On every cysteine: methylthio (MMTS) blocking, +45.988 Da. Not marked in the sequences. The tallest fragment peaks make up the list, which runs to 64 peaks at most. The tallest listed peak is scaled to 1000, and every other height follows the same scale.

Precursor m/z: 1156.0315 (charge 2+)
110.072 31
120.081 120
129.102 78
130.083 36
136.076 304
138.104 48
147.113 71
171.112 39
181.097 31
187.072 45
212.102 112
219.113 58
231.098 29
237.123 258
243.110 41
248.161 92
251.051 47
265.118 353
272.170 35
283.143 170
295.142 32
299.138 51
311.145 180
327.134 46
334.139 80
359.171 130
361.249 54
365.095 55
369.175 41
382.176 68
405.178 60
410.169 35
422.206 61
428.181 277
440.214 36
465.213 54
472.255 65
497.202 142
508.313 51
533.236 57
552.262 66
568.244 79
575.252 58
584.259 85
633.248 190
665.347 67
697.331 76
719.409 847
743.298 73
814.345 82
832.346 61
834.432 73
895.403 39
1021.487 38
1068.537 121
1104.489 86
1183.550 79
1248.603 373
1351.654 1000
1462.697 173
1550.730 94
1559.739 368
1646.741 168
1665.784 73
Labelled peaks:
  1351.65 y12
  719.41 y6
  265.12 b2
  136.08 imm Y
  428.18 b3
  237.12 a2
  633.25 internal PADFSD
  1462.70 y13-NH3
  497.20 internal YFAD
  359.17 internal PNF
  1068.54 y9
  120.08 imm F
  212.10 internal PN
  1550.73 y14
  248.16 y2
  814.35 b7-H2O
  334.14 internal FAD
  1183.55 y10
  129.10 y1-H2O
  1665.78 y15
  834.43 y7
  743.30 b6-H2O
  147.11 y1
  382.18 internal YFA
  472.26 internal PNFI
  832.35 b7
  405.18 internal FADA
  575.25 b4
  219.11 internal FA
  361.25 y3
  508.31 y4
  299.14 internal YY-CO
  327.13 internal YY
  187.07 internal AD
  410.17 b3-H2O
Proposed sequence: TYYFADAQPADFSDPNFITK
Conf.: confident, 99%
Modifications: none; Molecular formula: C108H147N23O34; Monoisotopic mass: 2310.0481 Da; Matched intensity: 69%; Bonds covered: 15 of 19; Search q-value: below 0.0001; Measured neutral mass: 2310.048 Da; Order not fixed by the main ion series: T1-Y2, P9-A10, F12-S13, P15-N16
Further peaks fit a co-eluting peptide: TCNPTTSPDVPDELEIEFEK (2+, m/z 1155.51): b2 251.05, b3 365.10, y5 665.35, y10 1248.60, y13 1559.74

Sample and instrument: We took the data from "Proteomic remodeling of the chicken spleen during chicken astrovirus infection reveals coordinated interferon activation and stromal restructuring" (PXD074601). Organism: Gallus gallus. Conditions of this sample: strain: specific-pathogen-free White Leghorn; material: spleen; time: 4 days post-infection. Digestion of the proteins employed trypsin. Acquisition instrument: Q Exactive.